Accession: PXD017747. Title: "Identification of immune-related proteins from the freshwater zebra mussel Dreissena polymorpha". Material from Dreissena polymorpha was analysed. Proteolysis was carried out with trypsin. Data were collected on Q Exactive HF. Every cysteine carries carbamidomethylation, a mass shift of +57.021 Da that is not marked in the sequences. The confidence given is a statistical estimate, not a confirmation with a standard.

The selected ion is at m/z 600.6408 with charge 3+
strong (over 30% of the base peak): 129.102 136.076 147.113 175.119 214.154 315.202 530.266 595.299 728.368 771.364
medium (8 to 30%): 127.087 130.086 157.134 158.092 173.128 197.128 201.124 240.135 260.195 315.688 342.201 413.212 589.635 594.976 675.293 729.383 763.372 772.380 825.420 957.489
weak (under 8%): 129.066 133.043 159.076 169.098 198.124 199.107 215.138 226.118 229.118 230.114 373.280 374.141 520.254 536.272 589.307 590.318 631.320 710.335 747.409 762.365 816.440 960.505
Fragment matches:
175.119  y1 +R
530.266  y5
631.320  y6 +T
728.368  y7 +P
825.420  y8 +P
413.212  y8(2+)
747.409  b6
158.092  y1-NH3
729.383  b6-H2O
957.489  b8-H2O
136.076  immonium Y
Best candidate: KVNEYLNNPPTPGSNR, 90%
Mods: none
Chemical formula: C77H122N24O26
Calculated mass: 1798.8962 Da
Precursor neutral mass: 1798.901 Da
Residues whose order the peaks leave open: K1-L6, P12-N15